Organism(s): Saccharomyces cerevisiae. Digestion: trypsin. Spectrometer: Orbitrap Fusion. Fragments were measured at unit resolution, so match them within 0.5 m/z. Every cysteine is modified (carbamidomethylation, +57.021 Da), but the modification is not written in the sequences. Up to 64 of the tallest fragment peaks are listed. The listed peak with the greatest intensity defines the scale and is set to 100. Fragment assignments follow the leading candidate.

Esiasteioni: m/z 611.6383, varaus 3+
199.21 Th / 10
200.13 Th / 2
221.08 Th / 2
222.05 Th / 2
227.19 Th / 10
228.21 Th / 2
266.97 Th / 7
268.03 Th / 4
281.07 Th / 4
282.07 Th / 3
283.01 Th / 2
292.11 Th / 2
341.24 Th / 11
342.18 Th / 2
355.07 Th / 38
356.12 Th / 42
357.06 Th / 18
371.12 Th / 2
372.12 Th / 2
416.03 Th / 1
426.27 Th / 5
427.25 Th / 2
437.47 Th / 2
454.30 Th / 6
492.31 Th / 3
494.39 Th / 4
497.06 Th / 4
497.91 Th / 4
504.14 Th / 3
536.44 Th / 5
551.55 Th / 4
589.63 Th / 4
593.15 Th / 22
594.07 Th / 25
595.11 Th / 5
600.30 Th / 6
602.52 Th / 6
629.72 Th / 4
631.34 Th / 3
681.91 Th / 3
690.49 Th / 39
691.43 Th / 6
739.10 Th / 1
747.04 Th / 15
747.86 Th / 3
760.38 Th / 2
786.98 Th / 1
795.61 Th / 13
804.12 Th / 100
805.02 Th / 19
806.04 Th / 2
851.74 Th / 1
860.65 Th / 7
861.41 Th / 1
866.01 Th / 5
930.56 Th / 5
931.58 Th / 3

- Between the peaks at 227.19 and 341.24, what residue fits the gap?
  Difference 114.05, in line with asparagine (N) (residue mass 114.04).

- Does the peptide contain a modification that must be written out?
  Nope.

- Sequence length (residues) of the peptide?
  15 residues.

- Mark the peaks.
  631.34,y5
494.39,y8++ +NNK
690.49,y11++ +YND
747.04,y12++ +L
804.12,y13++ +N
860.65,y14++ +L
227.19,b2 +LL
341.24,b3 +N
454.30,b4 +L
199.21,a2

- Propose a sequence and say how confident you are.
  LLNLYNDNNKNNNNR (confidence 0.99)